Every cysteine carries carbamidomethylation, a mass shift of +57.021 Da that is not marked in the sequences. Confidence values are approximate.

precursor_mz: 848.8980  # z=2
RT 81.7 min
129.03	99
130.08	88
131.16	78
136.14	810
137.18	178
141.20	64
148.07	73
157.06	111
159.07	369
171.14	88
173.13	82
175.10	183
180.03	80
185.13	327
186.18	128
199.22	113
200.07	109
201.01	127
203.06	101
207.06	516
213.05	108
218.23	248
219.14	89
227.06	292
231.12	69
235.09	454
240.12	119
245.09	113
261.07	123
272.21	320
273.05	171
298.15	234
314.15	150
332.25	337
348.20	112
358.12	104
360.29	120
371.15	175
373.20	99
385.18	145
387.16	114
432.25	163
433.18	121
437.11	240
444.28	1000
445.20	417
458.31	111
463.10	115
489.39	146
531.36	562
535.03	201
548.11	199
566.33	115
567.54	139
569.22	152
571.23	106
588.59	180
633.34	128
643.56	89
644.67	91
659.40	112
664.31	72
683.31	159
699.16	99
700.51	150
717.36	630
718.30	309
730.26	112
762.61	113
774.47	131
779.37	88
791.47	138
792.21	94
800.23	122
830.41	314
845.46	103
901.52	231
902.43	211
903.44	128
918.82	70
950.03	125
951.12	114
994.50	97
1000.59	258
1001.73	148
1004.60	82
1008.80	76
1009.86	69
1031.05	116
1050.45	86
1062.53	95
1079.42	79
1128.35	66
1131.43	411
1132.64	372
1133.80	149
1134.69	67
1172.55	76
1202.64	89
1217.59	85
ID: YASDEMVAIWSPEAK
Probability: 99%
Formula: C76H113N17O25S; Monoisotopic mass: 1695.7814 Da; Precursor mass error: +0.0 ppm; Bonds covered: 10 of 14; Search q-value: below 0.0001; Neutral mass: 1695.781 Da; Residues whose order the peaks leave open: Y1-A2, S3-D4, P12-E13, A14-K15
Fragment annotation: 159.07: immonium W | 207.06: a2 | 218.23: y2 | 235.09: b2 | 437.11: b4 | 444.28: y4 | 445.20: y4 iso1 | 531.36: y5 | 566.33: b5 or y10^2+ | 717.36: y6 | 718.30: y6 iso1 | 830.41: y7 | 901.52: y8 | 1000.59: y9 | 1001.73: y9 iso1 | 1131.43: y10

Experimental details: The sample was taken from Mycolicibacterium smegmatis. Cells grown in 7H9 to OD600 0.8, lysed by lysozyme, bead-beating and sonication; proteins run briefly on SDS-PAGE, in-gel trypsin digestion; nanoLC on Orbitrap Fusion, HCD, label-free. Sample conditions: material: whole cells; medium: Middlebrook 7H9; time: mid-exponential phase (OD600 0.8); genotype: wild type. The proteins had been digested by trypsin. Mass spectrometer: Orbitrap Fusion. Fragment m/z values are accurate only to about 0.5.